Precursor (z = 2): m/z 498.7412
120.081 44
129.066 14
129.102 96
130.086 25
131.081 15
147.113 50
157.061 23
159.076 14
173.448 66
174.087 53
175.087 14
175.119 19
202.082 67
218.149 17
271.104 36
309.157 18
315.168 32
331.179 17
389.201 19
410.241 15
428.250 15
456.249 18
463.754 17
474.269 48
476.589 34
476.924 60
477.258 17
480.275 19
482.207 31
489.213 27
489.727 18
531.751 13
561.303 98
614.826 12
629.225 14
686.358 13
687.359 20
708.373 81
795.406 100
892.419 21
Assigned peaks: 147.11 [y1], 218.15 [y2], 474.27 [y6], 561.30 [y7], 708.37 [y8], 795.41 [y9], 202.08 [b2], 129.10 [y1-H2O], 130.09 [y1-NH3], 389.20 [y9-H2O^2], 271.10 [b3-H2O], 174.09 [a2], 489.73 [parent-H2O^2], 129.07 [internal GA], 120.08 [imm(F)]
Best match: NSSFSGAGAAK (confidence 99%)
Calculated monoisotopic mass: 995.4672 Da; Precursor error: +0.6 ppm; Share of listed intensity explained: 58%; Cleavages seen: 6 of 10; Neutral mass: 995.468 Da; Order taken from the database: N1-S2, G6-A9

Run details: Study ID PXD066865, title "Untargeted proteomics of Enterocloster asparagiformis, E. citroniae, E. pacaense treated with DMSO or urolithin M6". The protein sample was treated with trypsin for digestion. The mass spectrometer was Orbitrap Fusion.